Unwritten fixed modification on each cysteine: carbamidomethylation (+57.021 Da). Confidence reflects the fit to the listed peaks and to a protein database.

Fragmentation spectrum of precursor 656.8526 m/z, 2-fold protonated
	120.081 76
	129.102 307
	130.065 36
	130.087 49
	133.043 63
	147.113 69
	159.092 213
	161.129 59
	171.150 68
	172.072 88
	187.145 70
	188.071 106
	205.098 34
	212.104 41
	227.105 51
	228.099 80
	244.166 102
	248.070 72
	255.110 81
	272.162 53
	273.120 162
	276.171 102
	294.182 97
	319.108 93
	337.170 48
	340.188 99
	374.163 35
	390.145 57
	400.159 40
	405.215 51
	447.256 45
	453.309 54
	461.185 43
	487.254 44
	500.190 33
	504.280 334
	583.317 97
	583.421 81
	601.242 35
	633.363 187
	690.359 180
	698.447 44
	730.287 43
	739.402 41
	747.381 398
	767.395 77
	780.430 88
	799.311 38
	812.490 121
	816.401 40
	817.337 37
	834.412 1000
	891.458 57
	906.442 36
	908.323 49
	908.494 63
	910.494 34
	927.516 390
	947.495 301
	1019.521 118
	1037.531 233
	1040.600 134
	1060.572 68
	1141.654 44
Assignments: 147.113 = y1 +K; 294.182 = y2 +F; 633.363 = y5 +PEI; 780.430 = y6 +F; 908.494 = y7 +Q; 1037.531 = y8 +E; 583.317 = y9++ +K; 276.171 = b2 +FK; 405.215 = b3 +E; 906.442 = b7; 1019.521 = b8 +I; 129.102 = y1-H2O; 130.087 = y1-NH3; 891.458 = y7-NH3; 120.081 = imm. F
Sequence: FKEQFPEIFK - high, 99%
Formula: C65H93N13O16
Backbone bonds with an ion: 8 of 9
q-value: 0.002
Protein match: MCG1035416 (mCG_1035416, A0ABJ3HKR0)
Position in protein: 140-149
Species: Mus musculus

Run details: Derived from Mus musculus. Sample conditions: strain: EGFP-SSC cell line; material: spermatogonial stem cell lysate; treatment: H3K9me2 peptide bait; time: 48 h differentiation co-culture; extract: biotin-streptavidin peptide pull-down, on-bead digest. Peptides were generated by digestion with trypsin. Measurements were performed with Orbitrap Fusion Lumos as the instrument. Multiply charged fragments may be listed at their singly charged m/z, since the data were charge-deconvoluted.